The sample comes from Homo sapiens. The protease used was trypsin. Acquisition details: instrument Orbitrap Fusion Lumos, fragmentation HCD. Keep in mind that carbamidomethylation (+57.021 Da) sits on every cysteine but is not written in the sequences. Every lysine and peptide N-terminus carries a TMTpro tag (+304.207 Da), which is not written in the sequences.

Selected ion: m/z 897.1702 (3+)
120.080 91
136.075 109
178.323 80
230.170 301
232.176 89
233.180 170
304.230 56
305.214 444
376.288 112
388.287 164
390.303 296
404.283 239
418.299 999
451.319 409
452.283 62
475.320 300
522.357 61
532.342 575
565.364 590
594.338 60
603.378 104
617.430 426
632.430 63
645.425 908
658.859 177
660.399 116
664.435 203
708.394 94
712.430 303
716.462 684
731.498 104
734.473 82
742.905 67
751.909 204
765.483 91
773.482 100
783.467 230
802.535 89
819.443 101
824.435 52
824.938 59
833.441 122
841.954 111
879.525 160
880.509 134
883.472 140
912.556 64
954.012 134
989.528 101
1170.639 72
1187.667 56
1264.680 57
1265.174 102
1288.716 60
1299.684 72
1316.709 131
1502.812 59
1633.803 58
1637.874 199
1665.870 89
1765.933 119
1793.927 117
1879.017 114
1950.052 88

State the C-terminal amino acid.
Lysine (K)

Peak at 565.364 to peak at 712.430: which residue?
The residue mass of phenylalanine (F) is 147.068, which matches the gap of 147.066.

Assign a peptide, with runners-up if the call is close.
  VAQGIREEEVSYQLAFNK - 90%

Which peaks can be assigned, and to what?
imm(F) = 120.080, imm(Y) = 136.075, tag ion = 305.214, a1 = 376.288, b1 = 404.283, y1 = 451.319, b2 = 475.320, y2 = 565.364, b8^2+ = 594.338, b3 = 603.378, b9^2+ = 658.859, b4 = 660.399, b10^2+ = 708.394, y3 = 712.430, b11-H2O^2+ = 742.905, b11^2+ = 751.909, b5 = 773.482, y4 = 783.467, b12-H2O^2+ = 824.435, b12-H2O^2+ iso1 = 824.938, b12^2+ = 833.441, y5-NH3 = 879.525, b6-NH3 = 912.556, b14^2+ = 954.012, b15^2+ = 989.528, b8-NH3 = 1170.639, b8 = 1187.667, a9 = 1288.716, b9-NH3 = 1299.684, b9 = 1316.709, b11 = 1502.812, a12 = 1637.874, b12 = 1665.870, a13 = 1765.933, b13 = 1793.927

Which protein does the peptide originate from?
Exocyst complex component 1 (EXOC1, Q9NV70), residues 789 to 806.

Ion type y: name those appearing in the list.
y1, y2, y3 and y4.

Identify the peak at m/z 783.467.
The peak at m/z 783.467 is the ion y4, which here means the last 4 residues (AFNK), charge 1+.